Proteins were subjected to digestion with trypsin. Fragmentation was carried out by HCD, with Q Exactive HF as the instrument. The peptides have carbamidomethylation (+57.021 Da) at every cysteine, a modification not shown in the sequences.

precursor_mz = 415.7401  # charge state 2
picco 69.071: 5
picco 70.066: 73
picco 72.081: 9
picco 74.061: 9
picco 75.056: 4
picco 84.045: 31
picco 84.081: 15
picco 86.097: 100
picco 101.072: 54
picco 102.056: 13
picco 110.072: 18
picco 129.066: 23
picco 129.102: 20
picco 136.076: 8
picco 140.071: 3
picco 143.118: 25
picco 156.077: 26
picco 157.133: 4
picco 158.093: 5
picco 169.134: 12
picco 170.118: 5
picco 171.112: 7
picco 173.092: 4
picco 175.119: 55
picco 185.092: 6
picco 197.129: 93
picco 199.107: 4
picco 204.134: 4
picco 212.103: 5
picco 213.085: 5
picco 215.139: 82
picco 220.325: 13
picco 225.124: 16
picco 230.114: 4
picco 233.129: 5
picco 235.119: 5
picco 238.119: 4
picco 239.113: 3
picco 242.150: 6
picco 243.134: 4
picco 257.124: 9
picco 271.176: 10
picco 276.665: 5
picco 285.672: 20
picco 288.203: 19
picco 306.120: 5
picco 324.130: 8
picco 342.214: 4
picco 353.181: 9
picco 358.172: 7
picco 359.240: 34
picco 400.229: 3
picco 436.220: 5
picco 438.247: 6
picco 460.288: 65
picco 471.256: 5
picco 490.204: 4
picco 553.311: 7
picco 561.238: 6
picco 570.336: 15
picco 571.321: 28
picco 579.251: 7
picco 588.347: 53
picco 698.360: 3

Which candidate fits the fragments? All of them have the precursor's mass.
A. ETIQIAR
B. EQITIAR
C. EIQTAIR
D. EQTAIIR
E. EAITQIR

Option: C; peptide: EIQTAIR.

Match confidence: 98%
Fragment assignments:
| m/z | ion |
|---|---|
| 175.119 | y1+ |
| 288.203 | y2+ |
| 359.240 | y3+ |
| 460.288 | y4+ |
| 588.347 | y5+ |
| 243.134 | b2+ |
| 158.093 | y1-NH3+ |
| 271.176 | y2-NH3+ |
| 342.214 | y3-NH3+ |
| 570.336 | y5-H2O+ |
| 571.321 | y5-NH3+ |
| 285.672 | y5-H2O++ |
| 225.124 | b2-H2O+ |
| 353.181 | b3-H2O+ |
| 102.056 | a1+ |
| 215.139 | a2+ |
| 173.092 | internal-TA |
| 212.103 | internal-QT-H2O |
| 230.114 | internal-QT |
| 242.150 | internal-IQ |
| 74.061 | T immonium |
| 84.045 | E-H2O immonium |
| 86.097 | L/I immonium |
| 101.072 | Q immonium |